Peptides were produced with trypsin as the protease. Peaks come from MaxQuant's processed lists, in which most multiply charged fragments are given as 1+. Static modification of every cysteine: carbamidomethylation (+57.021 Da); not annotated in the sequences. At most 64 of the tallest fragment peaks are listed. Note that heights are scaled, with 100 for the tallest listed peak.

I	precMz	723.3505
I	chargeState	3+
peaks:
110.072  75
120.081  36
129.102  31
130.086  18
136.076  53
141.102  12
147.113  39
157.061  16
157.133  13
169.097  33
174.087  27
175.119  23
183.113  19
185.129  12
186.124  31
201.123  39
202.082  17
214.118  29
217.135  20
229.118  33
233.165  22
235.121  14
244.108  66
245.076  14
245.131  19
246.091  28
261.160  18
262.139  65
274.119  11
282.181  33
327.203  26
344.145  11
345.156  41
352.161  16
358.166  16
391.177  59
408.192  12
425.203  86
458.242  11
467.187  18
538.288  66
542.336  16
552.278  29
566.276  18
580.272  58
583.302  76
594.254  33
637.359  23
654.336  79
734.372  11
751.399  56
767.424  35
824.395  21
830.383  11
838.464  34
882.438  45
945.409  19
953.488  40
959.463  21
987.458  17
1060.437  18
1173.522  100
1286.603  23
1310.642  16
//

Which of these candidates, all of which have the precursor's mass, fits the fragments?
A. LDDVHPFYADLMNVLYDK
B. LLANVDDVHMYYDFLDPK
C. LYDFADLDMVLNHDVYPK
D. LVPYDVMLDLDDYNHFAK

A fits best. b and y ion matches: 14 for A, 2 for B, 1 for C and 2 for D.

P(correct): 99%
Peak labels: 110.07 -> imm(H), 120.08 -> imm(F), 129.10 -> y1-18, 130.09 -> y1-17, 136.08 -> imm(Y), 147.11 -> y1, 186.12 -> internal NV-28, 201.12 -> a2, 214.12 -> internal NV, 217.14 -> internal PF-28, 229.12 -> b2, 235.12 -> internal HP, 245.13 -> internal PF, 246.09 -> internal MN, 262.14 -> y2, 327.20 -> internal NVL, 344.15 -> b3, 345.16 -> internal MNV, 352.16 -> internal DVH, 408.19 -> internal PFY, 425.20 -> y3, 458.24 -> internal LMNV, 467.19 -> internal DDVH, 538.29 -> y4, 552.28 -> a5, 580.27 -> b5, 594.25 -> internal PFYAD, 637.36 -> y5, 734.37 -> y6-17, 751.40 -> y6, 824.40 -> b7, 882.44 -> y7, 959.46 -> a8, 987.46 -> b8, 1173.52 -> b10, 1286.60 -> b11